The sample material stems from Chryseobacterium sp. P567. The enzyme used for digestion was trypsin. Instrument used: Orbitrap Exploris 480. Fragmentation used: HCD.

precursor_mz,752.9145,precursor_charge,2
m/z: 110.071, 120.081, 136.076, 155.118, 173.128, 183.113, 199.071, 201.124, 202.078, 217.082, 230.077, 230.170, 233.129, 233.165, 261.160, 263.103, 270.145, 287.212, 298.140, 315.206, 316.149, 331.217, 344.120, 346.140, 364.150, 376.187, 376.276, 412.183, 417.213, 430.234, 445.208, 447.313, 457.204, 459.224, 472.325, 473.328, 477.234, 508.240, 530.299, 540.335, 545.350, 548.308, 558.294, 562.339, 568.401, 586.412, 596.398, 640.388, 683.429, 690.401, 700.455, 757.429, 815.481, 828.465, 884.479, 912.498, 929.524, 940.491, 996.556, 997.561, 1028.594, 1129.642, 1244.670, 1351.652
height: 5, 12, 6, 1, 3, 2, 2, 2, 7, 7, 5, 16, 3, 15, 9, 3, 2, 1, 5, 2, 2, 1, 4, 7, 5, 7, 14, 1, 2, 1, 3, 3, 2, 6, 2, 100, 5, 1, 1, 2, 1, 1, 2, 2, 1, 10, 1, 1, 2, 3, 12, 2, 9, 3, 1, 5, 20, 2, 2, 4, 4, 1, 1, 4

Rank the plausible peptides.
LFDTVNDNLPK[TMT6plex]
Confidence in the match: 99%

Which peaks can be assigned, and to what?
120.081 [imm(F)]; 173.128 [int(TV-CO)]; 183.113 [int(TV-H2O)]; 199.071 [int(DT-H2O)]; 201.124 [int(TV)]; 217.082 [int(DT)]; 230.077 [int(ND)]; 230.170 [tag ion]; 233.165 [a2]; 261.160 [b2]; 263.103 [int(FD)]; 298.140 [int(DTV-H2O)]; 316.149 [int(DTV)]; 344.120 [int(NDN)]; 346.140 [int(FDT-H2O)]; 364.150 [int(FDT)]; 376.187 [b3]; 376.276 [y1]; 457.204 [int(NDNL)]; 459.224 [b4-H2O]; 473.328 [y2]; 477.234 [b4]; 558.294 [b5-H2O]; 568.401 [y3-H2O]; 586.412 [y3]; 683.429 [y4-NH3]; 700.455 [y4]; 815.481 [y5]; 912.498 [y6-NH3]; 929.524 [y6]; 1028.594 [y7]; 1129.642 [y8]; 1244.670 [y9]

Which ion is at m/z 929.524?
Peak at m/z 929.524, assigned y6: the last 6 residues (NDNLPK), charge 1+.

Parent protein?
DUF1801 domain-containing protein (EU348_05810, A0A411DK55, Chryseobacterium indologenes), residues 26 to 36.